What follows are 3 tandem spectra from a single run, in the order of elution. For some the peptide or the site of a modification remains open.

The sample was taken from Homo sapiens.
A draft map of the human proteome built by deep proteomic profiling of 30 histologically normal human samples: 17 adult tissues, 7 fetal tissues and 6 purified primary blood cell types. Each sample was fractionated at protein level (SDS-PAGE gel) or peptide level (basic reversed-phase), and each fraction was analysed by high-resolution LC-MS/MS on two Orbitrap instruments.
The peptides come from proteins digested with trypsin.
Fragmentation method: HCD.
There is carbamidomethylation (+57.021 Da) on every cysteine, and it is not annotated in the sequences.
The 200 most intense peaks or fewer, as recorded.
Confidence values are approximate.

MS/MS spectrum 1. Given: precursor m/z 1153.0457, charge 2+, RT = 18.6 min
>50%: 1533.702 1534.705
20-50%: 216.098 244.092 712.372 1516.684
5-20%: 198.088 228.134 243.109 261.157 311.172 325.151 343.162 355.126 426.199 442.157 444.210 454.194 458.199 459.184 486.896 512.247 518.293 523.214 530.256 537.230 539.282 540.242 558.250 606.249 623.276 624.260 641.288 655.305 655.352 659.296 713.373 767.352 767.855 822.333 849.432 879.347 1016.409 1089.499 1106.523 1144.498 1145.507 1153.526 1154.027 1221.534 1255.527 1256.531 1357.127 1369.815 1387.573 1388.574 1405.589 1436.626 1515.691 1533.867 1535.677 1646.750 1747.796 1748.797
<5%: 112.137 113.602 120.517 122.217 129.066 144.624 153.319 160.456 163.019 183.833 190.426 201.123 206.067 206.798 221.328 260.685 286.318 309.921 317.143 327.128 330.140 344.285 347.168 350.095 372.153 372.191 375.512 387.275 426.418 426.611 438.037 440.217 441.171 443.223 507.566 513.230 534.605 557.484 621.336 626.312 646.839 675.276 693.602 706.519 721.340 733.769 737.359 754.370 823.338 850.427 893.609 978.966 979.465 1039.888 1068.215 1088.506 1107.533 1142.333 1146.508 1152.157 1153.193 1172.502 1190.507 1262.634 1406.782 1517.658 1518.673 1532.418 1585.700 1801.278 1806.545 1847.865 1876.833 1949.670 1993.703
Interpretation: SQNQ[Deamidated]VTIPSQDQEHGHKENK
Chance of being right: 0.95
Explained peaks:
| m/z | ion |
|---|---|
| 1533.702 | y13 |
| 1534.705 | y13 M+1 |
| 216.098 | b2 |
| 712.372 | y6 |
| 244.092 | internal NQ[Deamidated] |
| 1516.684 | y13-NH3 |
| 1515.691 | y13-H2O |
| 849.432 | y7 |
| 767.352 | y13 2+ |
| 343.162 | internal NQ[Deamidated]V |
| 518.293 | y4 |
| 1106.523 | y9 |
| 641.288 | b6-H2O |
| 442.157 | b4-NH3 |
| 530.256 | a5 |
| 459.184 | b4 |
| 444.210 | internal NQ[Deamidated]VT |
| 558.250 | b5 |
| 767.855 | y13 2+ M+1 |
| 243.109 | internal QN |
| 655.352 | y5 |
| 540.242 | b5-H2O |
| 198.088 | b2-H2O |
| 1089.499 | y9-NH3 |
| 713.373 | y6 M+1 |
| 261.157 | y2 |
| 659.296 | b6 |
| 1107.533 | y9 M+1 |
| 372.153 | internal QNQ[Deamidated] |
| 201.123 | internal VT |
| 330.140 | b3 |
| 372.191 | y3-H2O |
| 441.171 | b4-H2O |
| 754.370 | b7-H2O |

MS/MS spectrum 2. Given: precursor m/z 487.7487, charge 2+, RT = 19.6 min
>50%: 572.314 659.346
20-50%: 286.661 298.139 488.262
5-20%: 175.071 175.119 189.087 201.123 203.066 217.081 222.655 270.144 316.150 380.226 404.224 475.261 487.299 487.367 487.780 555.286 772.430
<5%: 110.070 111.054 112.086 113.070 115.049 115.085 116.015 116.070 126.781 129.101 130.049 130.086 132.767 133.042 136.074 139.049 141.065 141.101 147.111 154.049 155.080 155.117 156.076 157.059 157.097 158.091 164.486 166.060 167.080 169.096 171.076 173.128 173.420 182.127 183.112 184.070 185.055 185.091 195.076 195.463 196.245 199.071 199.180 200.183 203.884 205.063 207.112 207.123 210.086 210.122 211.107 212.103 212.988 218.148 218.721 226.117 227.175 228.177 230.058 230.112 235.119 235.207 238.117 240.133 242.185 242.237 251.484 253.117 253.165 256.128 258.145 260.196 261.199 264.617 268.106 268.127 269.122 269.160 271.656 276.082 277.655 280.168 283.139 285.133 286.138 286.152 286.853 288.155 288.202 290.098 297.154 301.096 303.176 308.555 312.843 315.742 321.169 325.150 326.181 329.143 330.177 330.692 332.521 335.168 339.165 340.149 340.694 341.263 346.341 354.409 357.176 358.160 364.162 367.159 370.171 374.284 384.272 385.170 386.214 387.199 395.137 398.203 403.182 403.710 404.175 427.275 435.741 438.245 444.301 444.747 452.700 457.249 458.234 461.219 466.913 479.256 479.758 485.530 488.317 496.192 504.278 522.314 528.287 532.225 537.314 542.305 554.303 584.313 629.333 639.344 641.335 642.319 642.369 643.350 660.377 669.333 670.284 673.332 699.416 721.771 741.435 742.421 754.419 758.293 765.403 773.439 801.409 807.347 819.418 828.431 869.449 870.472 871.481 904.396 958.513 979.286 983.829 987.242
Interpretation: N[Deamidated]SLSPATQR
Chance of being right: 0.99
Explained peaks:
| m/z | ion |
|---|---|
| 572.314 | y5 |
| 659.346 | y6 |
| 298.139 | b3-H2O |
| 286.661 | y5 2+ |
| 175.119 | y1 |
| 475.261 | y4 |
| 175.071 | a2 |
| 203.066 | b2 |
| 772.430 | y7 |
| 404.224 | y3 |
| 201.123 | internal SL |
| 316.150 | b3 |
| 270.144 | internal PAT |
| 555.286 | y5-NH3 |
| 173.128 | internal SL-CO |
| 403.182 | b4 |
| 385.170 | b4-H2O |
| 641.335 | y6-H2O |
| 387.199 | y3-NH3 |
| 185.055 | b2-H2O |
| 288.155 | a3 |
| 212.103 | internal TQ-H2O |
| 754.419 | y7-H2O |
| 286.152 | y2-NH3 |
| 157.097 | internal SP-CO |
| 330.177 | y6 2+ |
| 642.319 | y6-NH3 |
| 230.112 | internal TQ |
| 277.655 | y5-H2O 2+ |
| 398.203 | internal PATQ |
| 141.101 | internal PA-CO |
| 158.091 | y1-NH3 |
| 185.091 | internal SP |
| 303.176 | y2 |
| 238.117 | internal SPA-H2O |
| 183.112 | internal SL-H2O |
| 357.176 | internal SPAT |
| 554.303 | y5-H2O |
| 167.080 | internal SP-H2O |
| 256.128 | internal SPA |
| 112.086 | R-NH3 immonium |
| 773.439 | y7 M+1 |
| 458.234 | y4-NH3 |
| 169.096 | internal PA |
| 386.214 | y3-H2O |
| 457.249 | y4-H2O |
| 321.169 | y6-H2O 2+ |

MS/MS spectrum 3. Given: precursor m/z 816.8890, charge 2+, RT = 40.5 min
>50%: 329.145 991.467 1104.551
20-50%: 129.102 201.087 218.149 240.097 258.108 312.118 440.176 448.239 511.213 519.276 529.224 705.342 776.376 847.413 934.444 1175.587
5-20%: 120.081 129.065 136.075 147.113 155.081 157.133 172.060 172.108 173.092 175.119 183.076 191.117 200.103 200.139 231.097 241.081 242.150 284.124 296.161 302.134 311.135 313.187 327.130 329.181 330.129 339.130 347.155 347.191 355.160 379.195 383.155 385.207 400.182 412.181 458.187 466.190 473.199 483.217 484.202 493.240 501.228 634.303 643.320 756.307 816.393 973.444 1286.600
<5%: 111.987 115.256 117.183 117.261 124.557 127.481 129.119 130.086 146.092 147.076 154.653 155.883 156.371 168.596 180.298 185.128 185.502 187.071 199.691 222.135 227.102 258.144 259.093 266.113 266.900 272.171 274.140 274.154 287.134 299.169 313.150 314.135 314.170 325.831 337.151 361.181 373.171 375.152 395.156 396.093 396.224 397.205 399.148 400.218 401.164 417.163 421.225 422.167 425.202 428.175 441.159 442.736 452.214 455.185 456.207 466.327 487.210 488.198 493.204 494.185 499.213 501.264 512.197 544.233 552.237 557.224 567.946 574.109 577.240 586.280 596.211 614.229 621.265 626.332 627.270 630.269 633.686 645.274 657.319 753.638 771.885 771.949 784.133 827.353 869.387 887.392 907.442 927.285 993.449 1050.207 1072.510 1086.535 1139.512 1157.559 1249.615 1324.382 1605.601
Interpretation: EAQQ[Deamidated]ALGSAAADATEAK
Chance of being right: 0.55
Alternatives: EAQ[Deamidated]QALGSAAADATEAK [0.40]
Positional isomers that this scan does not fully resolve.
Explained peaks under the best match:
| m/z | ion |
|---|---|
| 991.467 | y11 |
| 1104.551 | y12 |
| 329.145 | b3 |
| 1175.587 | y13 |
| 519.276 | y5 |
| 440.176 | b4-H2O |
| 312.118 | b3-NH3 |
| 201.087 | b2 |
| 776.376 | y8 |
| 258.108 | internal QQ[Deamidated] |
| 529.224 | b5 |
| 511.213 | b5-H2O |
| 934.444 | y10 |
| 847.413 | y9 |
| 705.342 | y7 |
| 129.102 | y1-H2O |
| 218.149 | y2 |
| 448.239 | y4 |
| 634.303 | y6 |
| 400.182 | internal AQQ[Deamidated]A |
| 183.076 | b2-H2O |
| 311.135 | b3-H2O |
| 147.113 | y1 |
| 458.187 | b4 |
| 347.191 | y3 |
| 284.124 | internal ATE-H2O |
| 173.092 | a2 |
| 200.103 | internal AQ |
| 157.133 | internal AL-CO |
| 200.139 | y2-H2O |
| 302.134 | internal ATE |
| 329.181 | y3-H2O |
| 501.228 | a5 |
| 172.108 | internal AQ-CO |
| 242.150 | internal ALG |
| 231.097 | internal TE |
| 1086.535 | y12-H2O |
| 512.197 | b5-NH3 |
| 373.171 | internal ATEA |
| 314.170 | internal Q[Deamidated]AL |
| 185.128 | internal AL |
| 501.264 | y5-H2O |
| 441.159 | b4-NH3 |
| 187.071 | internal AD |
| 287.134 | internal GSAA |
| 130.086 | y1-NH3 |
| 258.144 | internal LGS |
| 417.163 | internal DATE |